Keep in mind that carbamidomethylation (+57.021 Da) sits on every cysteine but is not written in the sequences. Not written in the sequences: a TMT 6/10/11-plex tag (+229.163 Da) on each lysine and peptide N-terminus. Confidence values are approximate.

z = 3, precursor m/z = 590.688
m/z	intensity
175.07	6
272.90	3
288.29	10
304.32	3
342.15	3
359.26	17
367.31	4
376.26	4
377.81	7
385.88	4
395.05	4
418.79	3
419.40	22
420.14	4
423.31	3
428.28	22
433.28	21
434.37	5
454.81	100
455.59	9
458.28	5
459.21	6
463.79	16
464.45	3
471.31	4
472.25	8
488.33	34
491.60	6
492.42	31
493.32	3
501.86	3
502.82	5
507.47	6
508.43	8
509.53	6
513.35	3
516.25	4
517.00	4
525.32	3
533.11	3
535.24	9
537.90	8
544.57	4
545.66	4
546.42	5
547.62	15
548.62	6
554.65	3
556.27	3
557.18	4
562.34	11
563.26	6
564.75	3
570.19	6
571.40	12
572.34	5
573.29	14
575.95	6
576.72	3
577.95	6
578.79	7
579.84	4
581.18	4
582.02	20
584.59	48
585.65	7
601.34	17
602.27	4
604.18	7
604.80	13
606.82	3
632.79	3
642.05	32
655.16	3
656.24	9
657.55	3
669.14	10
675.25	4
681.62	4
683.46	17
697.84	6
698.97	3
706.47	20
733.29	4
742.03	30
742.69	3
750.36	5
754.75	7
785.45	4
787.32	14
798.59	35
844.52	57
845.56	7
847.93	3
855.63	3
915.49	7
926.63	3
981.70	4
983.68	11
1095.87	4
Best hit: ALGIVATAGWLEALR, probability 99%
Modifications: only the fixed ones | Explained intensity: 51% | Cleavages seen: 9 of 14 | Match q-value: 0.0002 | Protein match: Tubulin tyrosine ligase-related (PAPYR_2373, A0ABQ8UQ86) | Location: 821-835 | Observed mass: 1769.042 Da
Fragment ions: b8-H2O(2+) = 454.81, y7 = 844.52, b14(2+) = 798.59, y4 = 488.33, b11(2+) = 642.05, b9(2+) = 492.42, b13(2+) = 742.03, b7(2+) = 428.28, b7-H2O(2+) = 419.40, b12(2+) = 706.47, y5 = 601.34, b5 = 683.46, y3 = 359.26, b8(2+) = 463.79, b9 = 983.68, y2 = 288.29, y8 = 915.49, y7+i = 845.56, y1 = 175.07, y8(2+) = 458.28, y5+i = 602.27, b7 = 855.63, b8 = 926.63

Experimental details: The sample was obtained from Paratrimastix pyriformis. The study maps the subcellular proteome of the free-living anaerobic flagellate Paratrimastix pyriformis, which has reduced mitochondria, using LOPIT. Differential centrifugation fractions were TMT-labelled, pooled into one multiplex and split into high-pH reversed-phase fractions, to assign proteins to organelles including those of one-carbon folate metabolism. Sample conditions: material: cells; tmt channels: differential centrifugation subcellular fractions (LOPIT). Peptides were produced with trypsin as the protease. Acquisition: CID on Orbitrap Fusion. Fragment m/z values are accurate only to about 0.5.